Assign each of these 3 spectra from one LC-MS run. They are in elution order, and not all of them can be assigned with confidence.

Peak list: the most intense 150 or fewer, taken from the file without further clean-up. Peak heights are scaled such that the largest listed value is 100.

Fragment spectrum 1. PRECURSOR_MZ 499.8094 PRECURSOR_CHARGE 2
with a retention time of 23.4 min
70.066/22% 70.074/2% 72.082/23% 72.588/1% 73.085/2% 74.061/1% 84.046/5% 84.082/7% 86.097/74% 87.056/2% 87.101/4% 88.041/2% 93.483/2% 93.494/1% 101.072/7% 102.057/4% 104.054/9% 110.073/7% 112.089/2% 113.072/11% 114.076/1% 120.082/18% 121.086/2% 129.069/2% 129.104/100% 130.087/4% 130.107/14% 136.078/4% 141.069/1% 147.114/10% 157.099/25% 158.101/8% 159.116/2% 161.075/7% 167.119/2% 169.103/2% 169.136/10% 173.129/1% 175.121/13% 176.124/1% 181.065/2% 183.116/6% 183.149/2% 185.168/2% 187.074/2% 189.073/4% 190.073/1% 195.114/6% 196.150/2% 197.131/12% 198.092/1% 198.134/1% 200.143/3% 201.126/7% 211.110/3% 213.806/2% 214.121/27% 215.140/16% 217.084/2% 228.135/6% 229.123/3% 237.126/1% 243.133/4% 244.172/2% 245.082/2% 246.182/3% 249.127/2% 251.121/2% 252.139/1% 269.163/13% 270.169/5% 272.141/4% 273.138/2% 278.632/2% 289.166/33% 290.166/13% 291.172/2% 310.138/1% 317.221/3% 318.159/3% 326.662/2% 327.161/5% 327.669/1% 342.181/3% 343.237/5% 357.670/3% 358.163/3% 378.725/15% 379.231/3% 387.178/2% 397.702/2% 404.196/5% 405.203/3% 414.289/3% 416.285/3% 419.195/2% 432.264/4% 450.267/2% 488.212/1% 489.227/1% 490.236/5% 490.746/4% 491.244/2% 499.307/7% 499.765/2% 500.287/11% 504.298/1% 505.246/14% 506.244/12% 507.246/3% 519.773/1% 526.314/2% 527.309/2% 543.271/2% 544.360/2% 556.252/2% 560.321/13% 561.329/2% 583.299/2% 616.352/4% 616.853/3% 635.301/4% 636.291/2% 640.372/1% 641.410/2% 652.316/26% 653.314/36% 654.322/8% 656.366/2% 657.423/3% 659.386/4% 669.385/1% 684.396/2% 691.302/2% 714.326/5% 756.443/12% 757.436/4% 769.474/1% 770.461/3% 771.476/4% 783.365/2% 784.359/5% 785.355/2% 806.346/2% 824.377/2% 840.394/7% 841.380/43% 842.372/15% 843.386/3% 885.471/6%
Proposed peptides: {"LNNLQVAVK": "65%", "anything else": "35%"}
Observed mass: 997.604 Da
Ion assignments:
mz,ion
147.114,y1 +K
246.182,y2 +V
317.221,y3 +A
416.285,y4 +V
657.423,y6 +LQ
771.476,y7 +N
228.135,b2 +LN
342.181,b3 +N
129.104,y1-H2O
130.087,y1-NH3
527.309,y5-NH3
211.110,b2-NH3
200.143,a2
72.082,V immonium
84.046,Q-NH3 immonium
84.082,K-NH3 immonium
86.097,L/I immonium
87.056,N immonium
101.072,Q immonium
73.085,V immonium isotope
87.101,L/I immonium isotope
130.107,y1-H2O isotope

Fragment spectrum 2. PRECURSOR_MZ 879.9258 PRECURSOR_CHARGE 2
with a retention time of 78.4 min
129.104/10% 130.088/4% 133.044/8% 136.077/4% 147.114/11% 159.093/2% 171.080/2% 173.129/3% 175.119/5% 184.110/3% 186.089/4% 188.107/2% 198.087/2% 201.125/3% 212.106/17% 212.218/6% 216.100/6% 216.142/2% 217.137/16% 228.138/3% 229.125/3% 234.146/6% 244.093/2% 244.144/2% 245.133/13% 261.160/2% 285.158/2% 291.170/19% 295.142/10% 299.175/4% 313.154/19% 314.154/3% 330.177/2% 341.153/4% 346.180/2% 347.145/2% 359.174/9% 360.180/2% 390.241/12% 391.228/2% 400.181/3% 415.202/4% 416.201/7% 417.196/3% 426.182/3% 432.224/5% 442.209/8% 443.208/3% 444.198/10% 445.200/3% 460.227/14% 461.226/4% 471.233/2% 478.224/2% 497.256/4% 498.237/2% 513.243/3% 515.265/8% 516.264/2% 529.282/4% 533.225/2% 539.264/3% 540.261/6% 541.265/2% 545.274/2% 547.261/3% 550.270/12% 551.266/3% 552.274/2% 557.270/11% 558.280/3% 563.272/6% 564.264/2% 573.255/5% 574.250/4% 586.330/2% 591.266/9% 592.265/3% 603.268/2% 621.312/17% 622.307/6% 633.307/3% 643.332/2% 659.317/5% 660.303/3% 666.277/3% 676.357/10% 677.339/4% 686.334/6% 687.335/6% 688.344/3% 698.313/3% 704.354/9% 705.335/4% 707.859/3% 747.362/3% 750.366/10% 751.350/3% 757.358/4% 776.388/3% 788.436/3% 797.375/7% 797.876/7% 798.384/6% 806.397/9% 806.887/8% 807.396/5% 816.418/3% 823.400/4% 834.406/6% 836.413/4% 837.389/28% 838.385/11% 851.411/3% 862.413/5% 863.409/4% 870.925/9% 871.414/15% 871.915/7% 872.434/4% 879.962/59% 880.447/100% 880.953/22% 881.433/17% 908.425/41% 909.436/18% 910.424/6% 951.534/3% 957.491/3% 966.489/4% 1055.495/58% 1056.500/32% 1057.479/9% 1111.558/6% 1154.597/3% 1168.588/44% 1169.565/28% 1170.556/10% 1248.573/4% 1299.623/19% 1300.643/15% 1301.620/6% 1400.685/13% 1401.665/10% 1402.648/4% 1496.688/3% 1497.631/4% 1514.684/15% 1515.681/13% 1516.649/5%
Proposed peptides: {"FPNTMLFASEAC(cam)VGSK": "99%"}
Bonds covered: 15 of 15
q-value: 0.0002
Protein: Lysosomal acid glucosylceramidase (GBA1, P04062)
Residues: 370-385
Species: Homo sapiens
Observed mass: 1757.837 Da
Cleavage: one end was not made by the enzyme
Ion assignments:
mz,ion
147.114,y1 +K
234.146,y2 +S
291.170,y3 +G
390.241,y4 +V
550.270,y5 +C(cam)
621.312,y6 +A
750.366,y7 +E
837.389,y8 +S
908.425,y9 +A
1055.495,y10 +F
1168.588,y11 +L
1299.623,y12 +M
1400.685,y13 +T
806.397,y15++ +PN
245.133,b2 +FP
359.174,b3 +N
460.227,b4 +T
591.266,b5 +M
704.354,b6 +L
851.411,b7 +F
129.104,y1-H2O
130.088,y1-NH3
1496.688,y14-H2O
797.375,y15-H2O++
442.209,b4-H2O
573.255,b5-H2O
574.250,b5-NH3
686.334,b6-H2O
687.335,b6-NH3
834.406,b7-NH3
217.137,a2
563.272,a5
676.357,a6
870.925,p-H2O++
871.414,p-NH3++
184.110,internal-PN-CO
188.107,internal-NT-CO
212.106,internal-PN
216.100,internal-NT
261.160,internal-LF
295.142,internal-PNT-H2O
313.154,internal-PNT
347.145,internal-NTM
444.198,internal-PNTM
133.044,C(cam) immonium
314.154,internal-PNT isotope
360.180,b3 isotope
443.208,b4-H2O isotope
445.200,internal-PNTM isotope
592.265,b5 isotope
688.344,b6-NH3 isotope
797.876,y15-H2O++ isotope
798.384,y15-H2O++ 2nd isotope
838.385,y8 isotope
871.915,p-NH3++ isotope
909.436,y9 isotope
1056.500,y10 isotope

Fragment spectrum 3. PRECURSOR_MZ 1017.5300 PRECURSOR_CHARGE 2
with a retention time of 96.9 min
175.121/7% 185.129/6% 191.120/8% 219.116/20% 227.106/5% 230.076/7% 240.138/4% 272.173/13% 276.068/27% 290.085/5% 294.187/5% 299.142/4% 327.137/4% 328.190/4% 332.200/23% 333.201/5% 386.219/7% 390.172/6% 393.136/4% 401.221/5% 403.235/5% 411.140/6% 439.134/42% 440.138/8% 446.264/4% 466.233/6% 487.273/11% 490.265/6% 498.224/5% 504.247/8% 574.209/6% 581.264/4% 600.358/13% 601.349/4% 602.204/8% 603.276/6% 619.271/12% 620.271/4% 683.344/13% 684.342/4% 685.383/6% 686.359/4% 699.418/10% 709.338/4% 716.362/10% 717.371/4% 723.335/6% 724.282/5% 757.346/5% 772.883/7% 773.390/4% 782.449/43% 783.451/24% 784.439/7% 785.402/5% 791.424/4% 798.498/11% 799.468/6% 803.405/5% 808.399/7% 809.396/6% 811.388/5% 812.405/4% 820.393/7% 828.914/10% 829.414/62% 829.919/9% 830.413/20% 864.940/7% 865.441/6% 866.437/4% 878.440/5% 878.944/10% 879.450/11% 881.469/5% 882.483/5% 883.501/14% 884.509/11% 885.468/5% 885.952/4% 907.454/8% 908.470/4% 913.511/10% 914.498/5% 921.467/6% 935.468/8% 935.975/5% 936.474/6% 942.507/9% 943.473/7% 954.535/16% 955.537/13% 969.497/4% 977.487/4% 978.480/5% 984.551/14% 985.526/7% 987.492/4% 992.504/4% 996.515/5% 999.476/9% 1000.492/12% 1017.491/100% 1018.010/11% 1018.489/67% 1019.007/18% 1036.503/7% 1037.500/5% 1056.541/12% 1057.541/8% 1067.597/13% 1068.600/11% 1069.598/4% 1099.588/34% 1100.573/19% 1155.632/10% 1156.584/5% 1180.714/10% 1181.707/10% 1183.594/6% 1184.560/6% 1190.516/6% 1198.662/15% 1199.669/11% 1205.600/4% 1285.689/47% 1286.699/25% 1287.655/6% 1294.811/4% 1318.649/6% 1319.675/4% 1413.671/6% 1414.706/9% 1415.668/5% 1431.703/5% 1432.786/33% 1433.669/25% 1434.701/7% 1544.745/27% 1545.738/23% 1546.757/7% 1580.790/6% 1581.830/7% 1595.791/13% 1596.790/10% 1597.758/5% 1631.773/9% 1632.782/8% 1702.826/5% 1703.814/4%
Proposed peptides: no reliable match
Observed mass: 2033.045 Da

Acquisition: In terms of species, the sample is from Homo sapiens. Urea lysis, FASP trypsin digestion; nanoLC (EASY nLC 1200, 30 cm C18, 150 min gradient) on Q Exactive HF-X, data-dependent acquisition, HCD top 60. The digesting enzyme was trypsin. Peptides were fragmented with HCD.